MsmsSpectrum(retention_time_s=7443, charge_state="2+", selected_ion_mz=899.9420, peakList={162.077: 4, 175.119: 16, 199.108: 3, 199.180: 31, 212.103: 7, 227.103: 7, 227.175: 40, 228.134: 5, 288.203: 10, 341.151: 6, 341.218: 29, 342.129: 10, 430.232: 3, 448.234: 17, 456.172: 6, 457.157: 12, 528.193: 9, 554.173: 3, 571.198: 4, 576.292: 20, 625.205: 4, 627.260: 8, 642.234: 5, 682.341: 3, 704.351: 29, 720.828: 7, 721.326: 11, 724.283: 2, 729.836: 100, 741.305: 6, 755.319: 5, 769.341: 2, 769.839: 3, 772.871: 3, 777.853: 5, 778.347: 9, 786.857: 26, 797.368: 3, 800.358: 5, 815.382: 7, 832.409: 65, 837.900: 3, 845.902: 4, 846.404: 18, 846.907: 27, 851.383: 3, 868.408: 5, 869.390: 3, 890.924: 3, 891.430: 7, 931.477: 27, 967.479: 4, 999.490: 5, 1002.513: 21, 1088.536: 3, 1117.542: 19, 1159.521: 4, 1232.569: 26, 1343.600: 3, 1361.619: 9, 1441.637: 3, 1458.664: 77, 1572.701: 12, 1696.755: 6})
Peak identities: 175.119 is y(1) +R | 288.203 is y(2) +L | 448.234 is y(3) +C(cam) | 576.292 is y(4) +Q | 704.351 is y(5) +Q | 832.409 is y(6) +Q | 931.477 is y(7) +V | 1002.513 is y(8) +A | 1117.542 is y(9) +D | 1232.569 is y(10) +D | 1361.619 is y(11) +E | 1458.664 is y(12) +P | 729.836 is y(12)++ | 1572.701 is y(13) +N | 786.857 is y(13)++ | 227.175 is b(2) +LL | 341.218 is b(3) +N | 682.341 is b(6) +PED | 797.368 is b(7) +D | 868.408 is b(8) +A | 967.479 is b(9) +V | 815.382 is y(6)-NH3 | 1343.600 is y(11)-H2O | 1441.637 is y(12)-NH3 | 720.828 is y(12)-H2O++ | 721.326 is y(12)-NH3++ | 777.853 is y(13)-H2O++ | 778.347 is y(13)-NH3++ | 851.383 is b(8)-NH3 | 199.180 is a(2) | 891.430 is parent-NH3++ | 199.108 is PE-CO internal | 212.103 is NP internal | 227.103 is PE internal | 228.134 is LN internal | 342.129 is PED internal | 456.172 is NPED internal | 457.157 is PEDD internal | 528.193 is PEDDA internal | 627.260 is PEDDAV internal
Candidates:
#1 LLNPEDDAVQQQC(cam)LR, 99%
Mods: carbamidomethylation on C13
Molecular formula: C74H123N23O27S
Calculated mass: 1797.8679 Da
Precursor mass error: +0.8 ppm
Bonds covered: 13 of 14
Stretches of unproven order: none

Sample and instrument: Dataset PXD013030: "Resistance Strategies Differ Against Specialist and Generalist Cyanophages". Sample details: organism: Synechococcus; treatment: cyanophage infection. The protease here was trypsin. Fragmentation: HCD; instrument: Q Exactive.